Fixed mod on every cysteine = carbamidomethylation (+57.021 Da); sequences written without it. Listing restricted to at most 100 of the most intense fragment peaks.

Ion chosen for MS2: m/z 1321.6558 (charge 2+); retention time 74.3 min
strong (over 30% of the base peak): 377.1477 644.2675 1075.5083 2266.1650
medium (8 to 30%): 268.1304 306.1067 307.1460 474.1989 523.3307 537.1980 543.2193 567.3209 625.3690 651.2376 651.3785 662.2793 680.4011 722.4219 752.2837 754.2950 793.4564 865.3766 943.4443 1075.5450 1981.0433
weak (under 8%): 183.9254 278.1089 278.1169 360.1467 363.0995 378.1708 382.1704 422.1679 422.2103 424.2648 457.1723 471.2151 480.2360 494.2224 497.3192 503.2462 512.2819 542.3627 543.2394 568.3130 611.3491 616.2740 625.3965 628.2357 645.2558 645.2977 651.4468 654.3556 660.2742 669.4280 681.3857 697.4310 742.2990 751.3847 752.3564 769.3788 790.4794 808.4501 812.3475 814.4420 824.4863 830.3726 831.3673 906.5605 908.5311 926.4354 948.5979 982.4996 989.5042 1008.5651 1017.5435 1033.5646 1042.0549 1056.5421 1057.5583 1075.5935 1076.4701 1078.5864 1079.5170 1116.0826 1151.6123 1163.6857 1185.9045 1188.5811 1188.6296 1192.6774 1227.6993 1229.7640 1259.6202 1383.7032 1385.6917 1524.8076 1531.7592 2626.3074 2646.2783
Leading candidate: YNAPDTPALLQQAALPLLTNDDCK
Chance of being right: 0.99
Elemental formula: C115H184N30O39S
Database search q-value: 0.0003
Observed mass: 2641.297 Da
Annotation:
* 278.1169 = b2
* 307.1460 = y2
* 422.1679 = y3
* 537.1980 = y4
* 543.2193 = b5-H2O
* 644.2675 = b6-H2O
* 645.2558 = b6-NH3
* 651.2376 = y5
* 651.3785 = int. PALLQQ
* 662.2793 = b6
* 742.2990 = b7-NH3
* 752.2837 = y6
* 812.3475 = b8-H2O
* 830.3726 = b8
* 865.3766 = y7
* 926.4354 = b9-NH3
* 943.4443 = b9
* 982.4996 = y18-NH3++
* 1056.5421 = b10
* 1075.5083 = y9
* 1188.5811 = y10
* 1259.6202 = y11
* 1383.7032 = b13
* 1981.0433 = y18

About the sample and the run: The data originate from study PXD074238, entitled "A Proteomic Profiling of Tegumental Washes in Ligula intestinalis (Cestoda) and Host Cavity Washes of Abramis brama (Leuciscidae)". Sample conditions: extract: PBS wash with protease inhibitors. Cleaved with trypsin. Note that the instrument was timsTOF Pro.